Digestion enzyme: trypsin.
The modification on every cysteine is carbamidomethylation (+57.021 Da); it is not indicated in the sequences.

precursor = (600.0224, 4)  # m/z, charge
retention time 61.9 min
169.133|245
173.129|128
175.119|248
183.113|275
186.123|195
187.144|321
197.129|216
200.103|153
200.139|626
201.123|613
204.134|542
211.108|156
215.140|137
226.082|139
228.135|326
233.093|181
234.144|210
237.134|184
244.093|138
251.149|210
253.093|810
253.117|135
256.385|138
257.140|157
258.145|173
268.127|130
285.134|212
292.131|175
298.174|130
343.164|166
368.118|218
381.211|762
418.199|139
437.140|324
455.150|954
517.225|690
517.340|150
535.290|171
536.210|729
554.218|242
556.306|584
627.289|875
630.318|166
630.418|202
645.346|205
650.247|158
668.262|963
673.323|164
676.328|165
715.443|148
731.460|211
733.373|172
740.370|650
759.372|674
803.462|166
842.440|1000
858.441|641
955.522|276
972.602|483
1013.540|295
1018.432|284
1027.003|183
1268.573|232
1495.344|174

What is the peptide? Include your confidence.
{"DHDSVNYAQVHLESEYEFSK": 0.99}

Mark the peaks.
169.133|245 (n/a)
173.129|128 (n/a)
175.119|248 (n/a)
183.113|275 (n/a)
186.123|195 (n/a)
187.144|321 (n/a)
197.129|216 (n/a)
200.103|153 (n/a)
200.139|626 (n/a)
201.123|613 (n/a)
204.134|542 (n/a)
211.108|156 (n/a)
215.140|137 (n/a)
226.082|139 (n/a)
228.135|326 (n/a)
233.093|181 (n/a)
234.144|210 (y2)
237.134|184 (n/a)
244.093|138 (n/a)
251.149|210 (n/a)
253.093|810 (b2)
253.117|135 (n/a)
256.385|138 (n/a)
257.140|157 (n/a)
258.145|173 (n/a)
268.127|130 (n/a)
285.134|212 (n/a)
292.131|175 (n/a)
298.174|130 (n/a)
343.164|166 (n/a)
368.118|218 (b3)
381.211|762 (y3)
418.199|139 (n/a)
437.140|324 (b4-H2O)
455.150|954 (b4)
517.225|690 (n/a)
517.340|150 (n/a)
535.290|171 (n/a)
536.210|729 (b5-H2O)
554.218|242 (b5)
556.306|584 (n/a)
627.289|875 (n/a)
630.318|166 (n/a)
630.418|202 (n/a)
645.346|205 (n/a)
650.247|158 (b6-H2O)
668.262|963 (b6)
673.323|164 (n/a)
676.328|165 (n/a)
715.443|148 (n/a)
731.460|211 (n/a)
733.373|172 (n/a)
740.370|650 (n/a)
759.372|674 (n/a)
803.462|166 (n/a)
842.440|1000 (n/a)
858.441|641 (n/a)
955.522|276 (n/a)
972.602|483 (n/a)
1013.540|295 (n/a)
1018.432|284 (y8)
1027.003|183 (n/a)
1268.573|232 (y10)
1495.344|174 (n/a)

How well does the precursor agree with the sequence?
Calculation gives m/z 600.0212, hence an error of +2.0 ppm.

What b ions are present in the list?
b2, b3, b4, b5 and b6.

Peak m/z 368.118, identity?
Peak m/z 368.118 -> b3: the first 3 residues (DHD), charge 1+.

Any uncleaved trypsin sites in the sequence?
None present.